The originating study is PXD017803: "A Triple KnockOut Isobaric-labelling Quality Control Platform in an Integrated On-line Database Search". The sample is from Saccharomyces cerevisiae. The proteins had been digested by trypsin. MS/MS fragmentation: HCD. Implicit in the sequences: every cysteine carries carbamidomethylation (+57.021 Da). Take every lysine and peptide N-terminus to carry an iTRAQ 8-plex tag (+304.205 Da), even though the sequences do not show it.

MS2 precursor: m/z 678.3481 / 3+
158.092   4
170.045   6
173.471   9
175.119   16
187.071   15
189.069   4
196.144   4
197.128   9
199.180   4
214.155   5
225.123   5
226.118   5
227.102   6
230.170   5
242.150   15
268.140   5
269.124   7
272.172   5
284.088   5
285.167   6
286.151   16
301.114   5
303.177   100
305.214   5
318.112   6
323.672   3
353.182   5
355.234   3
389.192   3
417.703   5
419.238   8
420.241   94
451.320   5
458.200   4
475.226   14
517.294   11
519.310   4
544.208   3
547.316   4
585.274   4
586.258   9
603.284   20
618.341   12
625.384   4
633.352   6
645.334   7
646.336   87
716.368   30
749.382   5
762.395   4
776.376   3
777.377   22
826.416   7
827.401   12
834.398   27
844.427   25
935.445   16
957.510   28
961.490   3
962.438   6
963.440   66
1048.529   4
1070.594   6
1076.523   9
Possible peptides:
- DPEMGEIIQLQGDQR, secure
Modified residues: only the fixed ones | Monoisotopic mass: 2032.0202 Da | Cleavages seen: 13 of 14 | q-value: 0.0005 | From protein: Eukaryotic translation initiation factor eIF-1 (SUI1, P32911) | Neutral mass: 2032.022 Da
Annotation: 175.119 (y1), 303.177 (y2), 475.226 (y4), 603.284 (y5), 716.368 (y6), 844.427 (y7), 957.510 (y8), 1070.594 (y9), 420.241 (b1), 517.294 (b2), 646.336 (b3), 777.377 (b4), 834.398 (b5), 963.440 (b6), 1076.523 (b7), 158.092 (y1-NH3), 285.167 (y2-H2O), 286.151 (y2-NH3), 458.200 (y4-NH3), 585.274 (y5-H2O), 586.258 (y5-NH3), 826.416 (y7-H2O), 827.401 (y7-NH3), 618.341 (a3), 749.382 (a4), 935.445 (a6), 1048.529 (a7), 187.071 (internal GE), 189.069 (internal MG), 214.155 (internal IQ-CO), 227.102 (internal PE), 242.150 (internal IQ), 301.114 (internal QGD), 318.112 (internal EMG), 355.234 (internal IIQ), 544.208 (internal PEMGE), 305.214 (whole tag)